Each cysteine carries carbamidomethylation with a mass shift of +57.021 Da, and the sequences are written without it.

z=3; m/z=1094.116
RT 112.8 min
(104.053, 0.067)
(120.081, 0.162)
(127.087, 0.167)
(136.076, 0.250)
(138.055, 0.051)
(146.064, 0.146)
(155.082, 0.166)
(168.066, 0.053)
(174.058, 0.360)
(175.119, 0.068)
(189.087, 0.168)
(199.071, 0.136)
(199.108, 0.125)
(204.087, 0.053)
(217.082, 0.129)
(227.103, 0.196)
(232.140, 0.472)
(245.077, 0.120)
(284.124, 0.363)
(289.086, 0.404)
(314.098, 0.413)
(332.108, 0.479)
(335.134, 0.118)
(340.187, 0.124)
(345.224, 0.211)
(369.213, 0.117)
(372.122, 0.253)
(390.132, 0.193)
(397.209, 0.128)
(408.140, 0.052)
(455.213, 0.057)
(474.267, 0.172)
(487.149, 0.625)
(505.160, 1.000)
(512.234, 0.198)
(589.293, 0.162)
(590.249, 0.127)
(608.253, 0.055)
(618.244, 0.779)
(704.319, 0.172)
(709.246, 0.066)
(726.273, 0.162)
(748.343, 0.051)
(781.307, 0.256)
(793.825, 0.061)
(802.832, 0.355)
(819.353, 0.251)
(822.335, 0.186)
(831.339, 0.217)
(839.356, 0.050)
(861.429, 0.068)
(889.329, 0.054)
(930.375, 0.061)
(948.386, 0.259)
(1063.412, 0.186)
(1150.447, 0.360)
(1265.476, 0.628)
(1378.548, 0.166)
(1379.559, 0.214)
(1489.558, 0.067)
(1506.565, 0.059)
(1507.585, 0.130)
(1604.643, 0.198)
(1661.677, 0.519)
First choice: (+42.01)-MDTDLYDEFGNYIGPELDSDEDDDELGR (confident, 99%)
Mods: acetylation on the N-terminus | Elemental formula: C138H198N32O59S | Cleavages seen: 21 of 27 | Stretches of unproven order: D7-Y12, P15-E16
Assignments: 104.053 immonium M; 120.081 immonium F; 127.087 GP-CO internal; 136.076 immonium Y; 146.064 a1+; 155.082 GP internal; 174.058 b1+; 175.119 y1+; 189.087 DT-CO internal; 199.071 DT-H2O internal; 199.108 PE-CO internal; 217.082 DT internal; 227.103 PE internal; 232.140 y2+; 245.077 DE internal; 284.124 GPE internal; 289.086 b2+; 314.098 DTD-H2O internal; 332.108 DTD internal; 335.134 GNY internal; 340.187 PEL internal; 345.224 y3+; 372.122 b3-H2O+; 390.132 b3+; 397.209 IGPE internal; 408.140 YDE internal; 455.213 PELD internal; 474.267 y4+; 487.149 b4-H2O+; 505.160 b4+; 589.293 y5+; 590.249 a5+; 618.244 b5+; 704.319 y6+; 781.307 b6+; 793.825 y14-H2O++; 802.832 y14++; 819.353 y7+; 822.335 y15-H2O++; 831.339 y15++; 930.375 y8-H2O+; 948.386 y8+; 1063.412 y9+; 1150.447 y10+; 1265.476 y11+; 1378.548 y12+; 1379.559 y12+ M+1; 1489.558 b12-NH3+; 1506.565 b12+; 1604.643 y14+; 1661.677 y15+

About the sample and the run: Sample: Homo sapiens. Sample details: method: Q Exactive. Enzyme used for proteolysis: trypsin. Fragmentation by HCD.